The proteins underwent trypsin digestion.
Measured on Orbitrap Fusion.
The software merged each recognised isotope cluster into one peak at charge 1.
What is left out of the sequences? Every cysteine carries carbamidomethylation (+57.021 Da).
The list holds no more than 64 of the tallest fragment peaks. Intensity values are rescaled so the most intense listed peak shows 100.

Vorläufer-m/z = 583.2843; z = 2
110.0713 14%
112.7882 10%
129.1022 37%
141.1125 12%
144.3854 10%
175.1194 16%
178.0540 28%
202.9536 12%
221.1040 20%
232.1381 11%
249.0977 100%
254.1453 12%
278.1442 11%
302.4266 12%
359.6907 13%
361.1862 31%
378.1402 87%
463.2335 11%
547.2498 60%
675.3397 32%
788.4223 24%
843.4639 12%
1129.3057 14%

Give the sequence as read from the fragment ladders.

The precursor at m/z 583.2843 with charge 2+ has a neutral mass of 1164.554 Da.

y series, C-terminal end first, starting from the mass of water plus a proton (19.018):
y1 175.1194: +156.1016 = R
y2 232.1381: +57.0187 = G
y3 361.1862: +129.0481 = E
y? 547.2498: +186.0636 = a gap (could be W, or A + D, or E + G, in either order)
y? 675.3397: +128.0899 = K
y? 788.4223: +113.0826 = L/I
Intact peptide (MH+) less the final y ion: 377.14 = an unresolved gap

From the N-terminus, the b series, with one proton (1.007) as its origin:
b2 249.0977: +248.0904 = a gap (could be M(+15.99) + T, in either order)
b3 378.1402: +129.0425 = E

Combined: {248.0904}ELK{186.0636}EGR. These steps give only the mass of each gap. Any L could be I.

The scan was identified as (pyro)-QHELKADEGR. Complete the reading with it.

The gap of 248.0904 is (pyro)-QH, calculated 248.091.
The gap of 186.0636 is AD, calculated 186.064.
Peptide mass: 1164.552 Da (calculated).

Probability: 99%
Identified fragments: 175.1194 [y1]; 232.1381 [y2]; 361.1862 [y3]; 547.2498 [y5]; 675.3397 [y6]; 788.4223 [y7]; 249.0977 [b2]; 378.1402 [b3]; 221.1040 [a2]; 110.0713 [imm H]